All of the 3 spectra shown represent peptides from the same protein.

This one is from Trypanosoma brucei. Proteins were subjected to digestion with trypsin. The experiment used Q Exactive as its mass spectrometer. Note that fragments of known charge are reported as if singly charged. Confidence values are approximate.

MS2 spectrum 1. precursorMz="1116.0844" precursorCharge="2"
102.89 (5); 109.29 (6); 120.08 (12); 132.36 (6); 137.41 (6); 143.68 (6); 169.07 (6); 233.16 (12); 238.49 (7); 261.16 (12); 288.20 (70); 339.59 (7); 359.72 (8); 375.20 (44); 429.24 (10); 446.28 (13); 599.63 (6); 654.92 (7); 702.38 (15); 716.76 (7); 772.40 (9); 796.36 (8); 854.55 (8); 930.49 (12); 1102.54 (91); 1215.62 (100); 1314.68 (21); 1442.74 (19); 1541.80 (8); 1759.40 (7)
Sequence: LFNVTDVQVIGDEVALDDIR - 0.99
Peak assignments:
102.89 (5) [n/a]; 109.29 (6) [n/a]; 120.08 (12) [Imm-F]; 132.36 (6) [n/a]; 137.41 (6) [n/a]; 143.68 (6) [n/a]; 169.07 (6) [n/a]; 233.16 (12) [a2+]; 238.49 (7) [n/a]; 261.16 (12) [b2+]; 288.20 (70) [y2+]; 339.59 (7) [n/a]; 359.72 (8) [n/a]; 375.20 (44) [b3+]; 429.24 (10) [n/a]; 446.28 (13) [n/a]; 599.63 (6) [n/a]; 654.92 (7) [n/a]; 702.38 (15) [y6+]; 716.76 (7) [n/a]; 772.40 (9) [n/a]; 796.36 (8) [n/a]; 854.55 (8) [n/a]; 930.49 (12) [y8+]; 1102.54 (91) [y10+]; 1215.62 (100) [y11+]; 1314.68 (21) [y12+]; 1442.74 (19) [y13+]; 1541.80 (8) [y14+]; 1759.40 (7) [n/a]

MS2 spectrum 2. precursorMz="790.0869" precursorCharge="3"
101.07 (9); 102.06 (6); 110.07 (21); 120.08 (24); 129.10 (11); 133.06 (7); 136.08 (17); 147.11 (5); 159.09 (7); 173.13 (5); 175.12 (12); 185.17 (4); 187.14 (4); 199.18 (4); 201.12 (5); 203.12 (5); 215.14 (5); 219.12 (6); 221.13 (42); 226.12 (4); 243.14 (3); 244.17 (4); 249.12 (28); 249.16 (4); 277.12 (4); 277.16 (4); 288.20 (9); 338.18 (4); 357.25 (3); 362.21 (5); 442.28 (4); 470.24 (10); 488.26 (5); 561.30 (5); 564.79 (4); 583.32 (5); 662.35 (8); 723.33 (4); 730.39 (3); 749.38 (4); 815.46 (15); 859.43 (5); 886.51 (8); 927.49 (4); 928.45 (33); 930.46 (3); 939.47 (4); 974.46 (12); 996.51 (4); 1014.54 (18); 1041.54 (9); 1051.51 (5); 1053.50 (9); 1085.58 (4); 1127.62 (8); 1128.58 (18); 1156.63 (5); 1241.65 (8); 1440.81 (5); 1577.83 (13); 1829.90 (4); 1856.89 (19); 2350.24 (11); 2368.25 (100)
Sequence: RGVLASLDDSLISIHETSGELR - 0.99
Peak assignments:
101.07 (9) [n/a]; 102.06 (6) [Imm-E]; 110.07 (21) [Imm-H]; 120.08 (24) [n/a]; 129.10 (11) [n/a]; 133.06 (7) [n/a]; 136.08 (17) [n/a]; 147.11 (5) [n/a]; 159.09 (7) [n/a]; 173.13 (5) [n/a]; 175.12 (12) [y1+]; 185.17 (4) [n/a]; 187.14 (4) [n/a]; 199.18 (4) [n/a]; 201.12 (5) [n/a]; 203.12 (5) [n/a]; 215.14 (5) [n/a]; 219.12 (6) [n/a]; 221.13 (42) [n/a]; 226.12 (4) [n/a]; 243.14 (3) [n/a]; 244.17 (4) [n/a]; 249.12 (28) [n/a]; 249.16 (4) [b5++]; 277.12 (4) [n/a]; 277.16 (4) [n/a]; 288.20 (9) [y2+]; 338.18 (4) [internal SIH]; 357.25 (3) [n/a]; 362.21 (5) [n/a]; 442.28 (4) [n/a]; 470.24 (10) [n/a]; 488.26 (5) [n/a]; 561.30 (5) [y5+]; 564.79 (4) [y10++]; 583.32 (5) [n/a]; 662.35 (8) [y6+]; 723.33 (4) [n/a]; 730.39 (3) [n/a]; 749.38 (4) [n/a]; 815.46 (15) [n/a]; 859.43 (5) [n/a]; 886.51 (8) [n/a]; 927.49 (4) [b9+]; 928.45 (33) [y8+]; 930.46 (3) [n/a]; 939.47 (4) [n/a]; 974.46 (12) [n/a]; 996.51 (4) [b10-H2O+]; 1014.54 (18) [n/a]; 1041.54 (9) [y9+]; 1051.51 (5) [n/a]; 1053.50 (9) [n/a]; 1085.58 (4) [n/a]; 1127.62 (8) [b11+]; 1128.58 (18) [n/a]; 1156.63 (5) [n/a]; 1241.65 (8) [y11+]; 1440.81 (5) [b14+]; 1577.83 (13) [n/a]; 1829.90 (4) [n/a]; 1856.89 (19) [n/a]; 2350.24 (11) [n/a]; 2368.25 (100) [p+]

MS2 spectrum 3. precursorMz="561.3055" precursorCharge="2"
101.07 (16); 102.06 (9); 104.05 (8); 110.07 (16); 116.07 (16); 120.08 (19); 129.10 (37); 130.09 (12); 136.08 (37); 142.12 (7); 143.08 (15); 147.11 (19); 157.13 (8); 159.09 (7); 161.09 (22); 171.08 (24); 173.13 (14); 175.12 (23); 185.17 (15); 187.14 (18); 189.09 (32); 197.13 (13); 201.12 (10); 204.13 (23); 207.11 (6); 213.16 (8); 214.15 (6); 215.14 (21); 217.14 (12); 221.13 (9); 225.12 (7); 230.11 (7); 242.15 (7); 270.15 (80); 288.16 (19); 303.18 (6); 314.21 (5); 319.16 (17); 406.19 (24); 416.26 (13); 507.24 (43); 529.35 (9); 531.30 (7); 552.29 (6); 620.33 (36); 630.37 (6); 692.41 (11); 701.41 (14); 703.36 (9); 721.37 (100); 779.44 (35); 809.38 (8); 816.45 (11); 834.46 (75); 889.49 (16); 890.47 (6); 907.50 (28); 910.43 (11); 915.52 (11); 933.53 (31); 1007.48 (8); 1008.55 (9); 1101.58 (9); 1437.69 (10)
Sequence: STVLTLTSDGK - 0.99
Peak assignments:
101.07 (16) [n/a]; 102.06 (9) [n/a]; 104.05 (8) [n/a]; 110.07 (16) [n/a]; 116.07 (16) [n/a]; 120.08 (19) [n/a]; 129.10 (37) [y1-H2O+]; 130.09 (12) [y1-NH3+]; 136.08 (37) [n/a]; 142.12 (7) [n/a]; 143.08 (15) [n/a]; 147.11 (19) [y1+]; 157.13 (8) [n/a]; 159.09 (7) [n/a]; 161.09 (22) [a2+]; 171.08 (24) [b2-H2O+]; 173.13 (14) [internal TV-CO]; 175.12 (23) [n/a]; 185.17 (15) [internal VL-CO]; 187.14 (18) [internal LT-CO]; 189.09 (32) [b2+]; 197.13 (13) [internal LT-H2O]; 201.12 (10) [internal TV]; 204.13 (23) [y2+]; 207.11 (6) [n/a]; 213.16 (8) [internal VL]; 214.15 (6) [n/a]; 215.14 (21) [internal LT]; 217.14 (12) [n/a]; 221.13 (9) [n/a]; 225.12 (7) [n/a]; 230.11 (7) [n/a]; 242.15 (7) [n/a]; 270.15 (80) [b3-H2O+]; 288.16 (19) [b3+]; 303.18 (6) [n/a]; 314.21 (5) [internal TVL]; 319.16 (17) [y3+]; 406.19 (24) [y4+]; 416.26 (13) [n/a]; 507.24 (43) [y5+]; 529.35 (9) [n/a]; 531.30 (7) [n/a]; 552.29 (6) [n/a]; 620.33 (36) [y6+]; 630.37 (6) [n/a]; 692.41 (11) [n/a]; 701.41 (14) [n/a]; 703.36 (9) [y7-H2O+]; 721.37 (100) [y7+]; 779.44 (35) [n/a]; 809.38 (8) [n/a]; 816.45 (11) [y8-H2O+]; 834.46 (75) [y8+]; 889.49 (16) [n/a]; 890.47 (6) [n/a]; 907.50 (28) [n/a]; 910.43 (11) [n/a]; 915.52 (11) [y9-H2O+]; 933.53 (31) [y9+]; 1007.48 (8) [n/a]; 1008.55 (9) [n/a]; 1101.58 (9) [n/a]; 1437.69 (10) [n/a]

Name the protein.
SET domain-containing protein (Tb09.211.1620, Q38DZ4).

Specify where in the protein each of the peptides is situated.
STVLTLTSDGK (282-292), RGVLASLDDSLISIHETSGELR (569-590), LFNVTDVQVIGDEVALDDIR (601-620).

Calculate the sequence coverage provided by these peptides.
4% of the sequence (53 out of 1449 residues).